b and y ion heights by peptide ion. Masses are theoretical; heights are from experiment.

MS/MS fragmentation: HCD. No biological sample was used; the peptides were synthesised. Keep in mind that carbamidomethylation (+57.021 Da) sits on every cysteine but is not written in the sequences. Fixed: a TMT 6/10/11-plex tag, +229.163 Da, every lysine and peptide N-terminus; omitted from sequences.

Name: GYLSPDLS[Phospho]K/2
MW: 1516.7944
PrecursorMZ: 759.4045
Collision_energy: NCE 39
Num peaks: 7
287.19 47 b1
376.28 100 y1
450.26 96 b2
563.34 64 b3
650.37 60 b4
862.45 43 b6
975.53 5 b7

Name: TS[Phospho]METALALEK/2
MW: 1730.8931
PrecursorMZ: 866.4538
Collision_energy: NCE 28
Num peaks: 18
331.22 26 b1
376.28 100 y1
498.22 19 b2
505.32 36 y2
618.40 35 y3
629.26 4 b3
689.44 45 y4
758.30 26 b4
859.35 4 b5
873.56 31 y6
930.38 5 b6
974.61 32 y7
1043.47 8 b7
1103.65 21 y8
1114.51 12 b8
1227.59 8 b9
1234.69 30 y9
1356.63 12 b10

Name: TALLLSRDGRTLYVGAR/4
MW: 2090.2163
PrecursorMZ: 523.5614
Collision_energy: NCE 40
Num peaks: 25
175.12 79 y1
246.16 3 y2
303.18 25 y3
331.22 10 b1
402.26 61 b2
438.27 9 b10³⁺
492.82 12 b7²⁺
496.79 100 y9²⁺
509.65 6 b12³⁺
515.34 73 b3
550.34 46 b8²⁺
554.30 27 y10²⁺
564.00 4 y15³⁺
565.31 35 y5
578.85 3 b9²⁺
587.68 7 y16³⁺
616.03 7 b15³⁺
628.42 39 b4
632.35 3 y11²⁺
639.71 8 b16³⁺
656.90 10 b10²⁺
678.39 14 y6
707.42 4 b11²⁺
779.44 15 y7
845.50 7 b13²⁺

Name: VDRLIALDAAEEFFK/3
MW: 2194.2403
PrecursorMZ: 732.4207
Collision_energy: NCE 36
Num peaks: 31
262.18 2 y2²⁺
300.69 7 b3²⁺
329.24 3 b1
335.71 1 y3²⁺
357.23 2 b4²⁺
376.28 42 y1
413.77 5 b5²⁺
444.27 8 b2
449.29 10 b6²⁺
505.83 8 b7²⁺
523.34 44 y2
563.35 100 b8²⁺
598.86 25 b9²⁺
600.37 3 b3
634.38 23 b10²⁺
670.41 32 y3
698.90 26 b11²⁺
763.42 20 b12²⁺
799.46 16 y4
826.53 1 b5
836.96 4 b13²⁺
876.50 2 y13²⁺
897.57 2 b6
910.49 3 b14²⁺
928.50 9 y5
999.53 5 y6
1070.57 9 y7
1125.68 6 b8
1185.60 2 y8
1196.72 1 b9
1267.76 1 b10